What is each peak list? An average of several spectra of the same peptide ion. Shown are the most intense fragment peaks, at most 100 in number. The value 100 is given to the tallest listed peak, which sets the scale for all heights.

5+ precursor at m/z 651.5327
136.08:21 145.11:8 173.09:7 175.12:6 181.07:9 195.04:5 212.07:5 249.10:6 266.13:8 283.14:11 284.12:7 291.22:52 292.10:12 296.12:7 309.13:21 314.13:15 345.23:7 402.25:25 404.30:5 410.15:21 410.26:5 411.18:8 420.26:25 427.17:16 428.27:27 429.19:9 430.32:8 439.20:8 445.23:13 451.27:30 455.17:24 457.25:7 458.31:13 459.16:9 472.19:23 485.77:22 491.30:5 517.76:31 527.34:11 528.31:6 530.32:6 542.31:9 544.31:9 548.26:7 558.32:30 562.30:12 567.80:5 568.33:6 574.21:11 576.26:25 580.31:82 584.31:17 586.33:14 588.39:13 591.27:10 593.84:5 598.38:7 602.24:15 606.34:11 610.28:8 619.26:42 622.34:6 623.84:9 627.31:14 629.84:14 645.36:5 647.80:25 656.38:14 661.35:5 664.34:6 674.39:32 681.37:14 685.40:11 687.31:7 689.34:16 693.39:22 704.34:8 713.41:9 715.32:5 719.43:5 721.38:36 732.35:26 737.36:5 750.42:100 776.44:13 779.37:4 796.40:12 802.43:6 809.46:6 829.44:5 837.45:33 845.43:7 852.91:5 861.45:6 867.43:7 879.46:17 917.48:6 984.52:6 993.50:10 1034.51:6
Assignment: (itraq4)-YIANLGHGLYPDMDPEHVGAFVDAVHK(itraq4)
Confidence: 99%
Other contenders: none
PTMs: an iTRAQ 4-plex tag on the N-terminus and an iTRAQ 4-plex tag on K27 | Theoretical neutral mass: 3252.6270 Da | Share of listed intensity explained: 15% | Bonds covered: 14 of 26 | Stretches of unproven order: Y1-N4, P11-D14, P15-H17, G19-V22, A24-V25
Matched peaks:
| m/z | ion |
|---|---|
| 291.22 | y1 |
| 428.27 | y2 |
| 485.77 | b8++ |
| 136.08 | imm Y |
| 776.44 | b6 |
| 606.34 | b4 |
| 544.31 | y9++ |
| 542.31 | b9++ |
| 623.84 | b10++ |
| 713.41 | y5 |
| 145.11 | tag ion |
| 598.38 | y4 |
| 457.25 | b7++ |
| 410.26 | y2-H2O |
| 593.84 | y10++ |
| 719.43 | b5 |
| 852.91 | b14++ |

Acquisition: The sample derives from Plasmodium falciparum. Spectra were acquired by HCD fragmentation.